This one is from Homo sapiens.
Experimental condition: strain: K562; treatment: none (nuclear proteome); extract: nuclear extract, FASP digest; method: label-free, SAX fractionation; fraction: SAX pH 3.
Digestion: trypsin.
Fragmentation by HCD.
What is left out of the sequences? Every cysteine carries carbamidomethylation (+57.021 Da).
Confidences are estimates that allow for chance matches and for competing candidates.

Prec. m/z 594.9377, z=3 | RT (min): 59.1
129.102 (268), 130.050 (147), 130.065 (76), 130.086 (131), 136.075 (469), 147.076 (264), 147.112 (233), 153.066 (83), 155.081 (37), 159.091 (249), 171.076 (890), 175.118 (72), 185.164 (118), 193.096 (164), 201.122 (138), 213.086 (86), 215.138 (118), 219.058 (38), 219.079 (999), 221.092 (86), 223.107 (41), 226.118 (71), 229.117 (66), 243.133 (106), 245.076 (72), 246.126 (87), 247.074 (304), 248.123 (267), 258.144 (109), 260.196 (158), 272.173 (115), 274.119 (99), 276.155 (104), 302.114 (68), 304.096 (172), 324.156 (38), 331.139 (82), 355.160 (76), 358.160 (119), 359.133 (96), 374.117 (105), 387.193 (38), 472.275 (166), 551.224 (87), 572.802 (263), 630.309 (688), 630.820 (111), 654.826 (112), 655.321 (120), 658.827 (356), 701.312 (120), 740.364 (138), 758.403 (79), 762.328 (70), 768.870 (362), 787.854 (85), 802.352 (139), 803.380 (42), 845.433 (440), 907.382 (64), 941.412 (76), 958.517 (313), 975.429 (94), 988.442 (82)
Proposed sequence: DMGYGN[Deamidated]WISKPQEEK, probability 0.99
Molecular formula: C78H115N19O27S
Theoretical neutral mass: 1781.7931 Da
Explained intensity: 58%
Cleavages seen: 10 of 14
Marked peaks: 129.10: y1-H2O; 130.09: y1-NH3; 136.08: Imm-Y; 147.11: y1; 159.09: Imm-W; 193.10: internal GY-CO; 201.12: internal IS; 219.08: a2; 221.09: internal GY; 226.12: internal PQ; 247.07: b2; 258.14: y2-H2O; 274.12: internal N[Deamidated]W-CO; 276.16: y2; 302.11: internal N[Deamidated]W; 304.10: b3; 355.16: internal PQE; 359.13: internal GN[Deamidated]W; 572.80: y9++; 630.31: y5; 658.83: y11++; 740.36: y12++; 758.40: y6; 768.87: y13++; 845.43: y7; 958.52: y8